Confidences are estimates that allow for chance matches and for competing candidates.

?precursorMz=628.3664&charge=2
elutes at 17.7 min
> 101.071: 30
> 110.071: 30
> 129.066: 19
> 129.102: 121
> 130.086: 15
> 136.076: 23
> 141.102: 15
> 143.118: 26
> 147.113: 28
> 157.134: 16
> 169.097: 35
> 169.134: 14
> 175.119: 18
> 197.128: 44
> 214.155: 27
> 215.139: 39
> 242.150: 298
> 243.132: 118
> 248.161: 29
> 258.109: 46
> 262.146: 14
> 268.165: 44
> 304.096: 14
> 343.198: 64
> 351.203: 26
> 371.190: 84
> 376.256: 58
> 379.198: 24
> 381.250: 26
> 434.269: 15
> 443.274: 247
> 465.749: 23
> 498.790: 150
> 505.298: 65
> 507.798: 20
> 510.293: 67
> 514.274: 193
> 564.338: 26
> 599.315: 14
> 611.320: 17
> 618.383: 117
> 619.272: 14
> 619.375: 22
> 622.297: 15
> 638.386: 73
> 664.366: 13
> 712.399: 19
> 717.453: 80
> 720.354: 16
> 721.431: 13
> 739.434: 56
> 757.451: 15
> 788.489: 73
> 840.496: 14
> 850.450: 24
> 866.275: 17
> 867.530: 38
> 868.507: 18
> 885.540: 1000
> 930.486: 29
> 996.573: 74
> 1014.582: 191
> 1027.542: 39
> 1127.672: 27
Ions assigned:
  101.071 a2
  129.066 b2
  129.102 y1-H2O
  130.086 y1-NH3
  141.102 PA-CO internal
  147.113 y1
  169.097 PA internal
  214.155 a3
  215.139 IE-CO internal
  242.150 b3
  243.132 IE internal
  248.161 y2
  268.165 PAV internal
  343.198 a4
  371.190 b4
  376.256 y3
  381.250 PAVL internal
  434.269 y8-H2O^2
  443.274 y8^2
  498.790 y9-H2O^2
  505.298 y4
  507.798 y9^2
  510.293 PAVLE internal
  564.338 y10^2
  618.383 y5
  638.386 PAVLEK internal
  717.453 y6
  788.489 y7
  867.530 y8-H2O
  868.507 y8-NH3
  885.540 y8
  996.573 y9-H2O
  1014.582 y9
  1127.672 y10
Leading candidate: GAIEPAVLEKTK
Estimated confidence: confident
Modified residues: none | Calculated monoisotopic mass: 1254.7184 Da | Error: -0.1 ppm | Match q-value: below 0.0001 | Protein: ATP-dependent 6-phosphofructokinase (pfkA, B2UL30) | Measured neutral mass: 1254.718 Da | Order not shown by the fragments: G1-A2

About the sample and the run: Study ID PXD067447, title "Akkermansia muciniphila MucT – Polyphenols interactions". Material from Akkermansia muciniphila ATCC BAA-835 was analysed. The sample: strain: MucT (ATCC BAA-835); material: cells; medium: basal medium; treatment: vehicle control; time: 21 h. Cleavage enzyme: trypsin. Fragmentation: HCD; instrument: Orbitrap Exploris 480.